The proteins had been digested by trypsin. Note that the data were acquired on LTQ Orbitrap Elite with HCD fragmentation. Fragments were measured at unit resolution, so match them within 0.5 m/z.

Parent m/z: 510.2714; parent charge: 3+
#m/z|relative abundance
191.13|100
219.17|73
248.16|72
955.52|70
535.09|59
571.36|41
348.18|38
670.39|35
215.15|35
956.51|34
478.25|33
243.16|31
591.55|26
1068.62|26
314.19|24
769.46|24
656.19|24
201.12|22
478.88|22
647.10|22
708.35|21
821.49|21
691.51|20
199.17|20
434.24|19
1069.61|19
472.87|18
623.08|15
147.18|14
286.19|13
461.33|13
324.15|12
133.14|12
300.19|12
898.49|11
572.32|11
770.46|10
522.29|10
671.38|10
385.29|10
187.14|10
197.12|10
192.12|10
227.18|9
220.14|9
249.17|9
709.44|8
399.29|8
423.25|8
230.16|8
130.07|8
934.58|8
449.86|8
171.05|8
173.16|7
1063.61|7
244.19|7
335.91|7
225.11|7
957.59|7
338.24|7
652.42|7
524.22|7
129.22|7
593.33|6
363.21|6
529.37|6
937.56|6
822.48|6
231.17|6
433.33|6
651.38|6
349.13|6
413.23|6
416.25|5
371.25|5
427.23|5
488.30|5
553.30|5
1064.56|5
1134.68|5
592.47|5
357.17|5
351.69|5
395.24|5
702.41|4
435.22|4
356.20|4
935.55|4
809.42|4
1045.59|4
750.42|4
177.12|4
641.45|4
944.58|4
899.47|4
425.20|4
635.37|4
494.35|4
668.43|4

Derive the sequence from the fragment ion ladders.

A precursor at m/z 510.2714 with charge 3+ means a neutral mass of 1527.792 Da.

y ladder (C-terminus first), start = water + proton (19.018):
y1 147.18: +128.16 = K/Q
y2 248.16: +100.98 = T
y3 363.21: +115.05 = D
y4 434.24: +71.03 = A
y5 571.36: +137.12 = H
y6 670.39: +99.03 = V
y7 769.46: +99.07 = V
y8 898.49: +129.03 = E
y9 955.52: +57.03 = G
y10 1068.62: +113.10 = L/I
MH+ minus the last y ion: 460.18 = an unassigned stretch

b ladder, read from the N-terminal end, beginning with a proton (1.007):
b2 219.17: +218.16 = possibly A + F, or A + M(+15.99), or C + D, or M + S
b3 348.18: +129.01 = E
b4 461.33: +113.15 = L/I

Reading, N- to C-terminus: <gap 218.16>ELLGEVVHADT(K/Q) (unresolved stretches are given as masses). L is written for L/I.

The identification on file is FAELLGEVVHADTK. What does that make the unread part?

- FA: calculated 218.106, observed 218.16
Its calculated mass is 1527.793 Da, and the precursor gives 1527.792.

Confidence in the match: very strong, 99%
What each peak is:
147.18,y1
248.16,y2
363.21,y3
434.24,y4
571.36,y5
286.19,y5++
670.39,y6
769.46,y7
385.29,y7++
898.49,y8
449.86,y8++
955.52,y9
478.25,y9++
1068.62,y10
535.09,y10++
591.55,y11++
656.19,y12++
691.51,y13++
219.17,b2
348.18,b3
461.33,b4
641.45,b12++
130.07,y1-NH3
230.16,y2-H2O
416.25,y4-H2O
553.30,y5-H2O
652.42,y6-H2O
647.10,y12-H2O++
201.12,b2-H2O
191.13,a2
435.22,y4 13C
572.32,y5 13C
671.38,y6 13C
770.46,y7 13C
899.47,y8 13C
956.51,y9 13C
1069.61,y10 13C